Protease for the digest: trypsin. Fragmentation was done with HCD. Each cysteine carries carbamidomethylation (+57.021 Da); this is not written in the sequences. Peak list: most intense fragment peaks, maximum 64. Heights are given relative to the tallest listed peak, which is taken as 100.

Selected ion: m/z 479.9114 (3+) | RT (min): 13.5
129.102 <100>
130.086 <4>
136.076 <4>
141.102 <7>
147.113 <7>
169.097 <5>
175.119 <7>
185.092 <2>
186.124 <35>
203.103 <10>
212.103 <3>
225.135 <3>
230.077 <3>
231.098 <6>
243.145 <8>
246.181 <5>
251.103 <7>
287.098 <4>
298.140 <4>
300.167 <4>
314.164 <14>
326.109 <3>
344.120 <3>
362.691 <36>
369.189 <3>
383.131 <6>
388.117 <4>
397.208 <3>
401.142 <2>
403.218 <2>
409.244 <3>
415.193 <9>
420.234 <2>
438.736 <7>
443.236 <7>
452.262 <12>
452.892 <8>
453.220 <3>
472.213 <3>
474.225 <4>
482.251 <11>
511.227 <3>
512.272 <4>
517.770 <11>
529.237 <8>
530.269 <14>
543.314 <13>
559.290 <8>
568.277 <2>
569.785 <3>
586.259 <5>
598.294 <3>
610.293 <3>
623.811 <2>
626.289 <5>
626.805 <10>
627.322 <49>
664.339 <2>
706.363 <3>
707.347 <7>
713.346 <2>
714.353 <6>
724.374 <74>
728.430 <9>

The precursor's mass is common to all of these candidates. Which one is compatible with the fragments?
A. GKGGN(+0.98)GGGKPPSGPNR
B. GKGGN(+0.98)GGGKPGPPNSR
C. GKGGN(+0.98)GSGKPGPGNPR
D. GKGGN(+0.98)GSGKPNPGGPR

Candidate A.

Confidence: high, 99%
Assigned peaks: b2-NH3 = 169.097, y1 = 175.119, int(PS) = 185.092, b2 = 186.124, int(PN) = 212.103, b3-H2O = 225.135, int(GGN(+0.98)) = 230.077, b3 = 243.145, int(GGN(+0.98)G) = 287.098, b4 = 300.167, y6(2+) = 314.164, y7(2+) = 362.691, y3-NH3 = 369.189, b5 = 415.193, y4 = 443.236, b6 = 472.213, b7-H2O = 511.227, y11(2+) = 512.272, b7 = 529.237, y5 = 530.269, y12(2+) = 569.785, b8 = 586.259, y13(2+) = 598.294, y6-NH3 = 610.293, y14(2+) = 626.805, y6 = 627.322, y7-H2O = 706.363, y7-NH3 = 707.347, b9 = 714.353, y7 = 724.374